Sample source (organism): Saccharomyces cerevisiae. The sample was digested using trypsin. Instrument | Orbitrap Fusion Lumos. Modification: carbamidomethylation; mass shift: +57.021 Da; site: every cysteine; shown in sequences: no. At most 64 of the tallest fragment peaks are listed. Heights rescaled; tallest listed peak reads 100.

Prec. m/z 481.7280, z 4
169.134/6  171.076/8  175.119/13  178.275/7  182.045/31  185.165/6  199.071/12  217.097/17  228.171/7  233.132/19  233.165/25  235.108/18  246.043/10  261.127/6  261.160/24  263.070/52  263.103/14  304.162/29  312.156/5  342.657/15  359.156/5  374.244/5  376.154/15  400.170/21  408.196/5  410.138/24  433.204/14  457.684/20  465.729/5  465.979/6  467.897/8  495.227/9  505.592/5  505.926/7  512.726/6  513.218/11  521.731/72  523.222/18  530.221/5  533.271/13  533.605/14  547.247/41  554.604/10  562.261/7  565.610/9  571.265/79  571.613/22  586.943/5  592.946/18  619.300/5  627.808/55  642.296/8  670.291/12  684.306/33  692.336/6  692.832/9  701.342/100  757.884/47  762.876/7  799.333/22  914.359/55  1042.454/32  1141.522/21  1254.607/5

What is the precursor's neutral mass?
Neutral mass: 1922.883 Da; formula: (m/z − 1.00728) × 4.

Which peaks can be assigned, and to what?
y1: 175.12
y2: 304.16
y3: 433.20
y4: 547.25
y5: 684.31
y5 2+: 342.66
y6: 799.33
y6 2+: 400.17
y7: 914.36
y7 2+: 457.68
y8: 1042.45
y8 2+: 521.73
y9: 1141.52
y9 2+: 571.27
y10: 1254.61
y10 2+: 627.81
y11 2+: 701.34
y11 3+: 467.90
y12 2+: 757.88
y12 3+: 505.59
y13 3+: 554.60
y14 3+: 592.95
b2: 263.10
b3: 410.14
b4: 523.22
b5: 670.29
y4-NH3: 530.22
y8-H2O 2+: 512.73
y8-NH3 2+: 513.22
y9-H2O 2+: 562.26
y10-NH3 2+: 619.30
y11-H2O 2+: 692.34
y11-NH3 2+: 692.83
a2: 235.11
a4: 495.23
a5: 642.30
parent-CH4SO 4+: 465.73
internal VK: 228.17
internal M[+15.9949]I-CO: 233.13
internal IF-CO: 233.17
internal M[+15.9949]I: 261.13
internal IF: 261.16
internal DM[+15.9949]: 263.07
internal KDD: 359.16
internal IFI: 374.24
internal DM[+15.9949]I: 376.15
internal M[+15.9949]IF: 408.20
parent-CH4SO 4+ isotope: 465.98
y12 3+ isotope: 505.93

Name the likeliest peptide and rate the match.
FDM[+15.9949]IFIVKDDHNEER
How sure: secure, 99%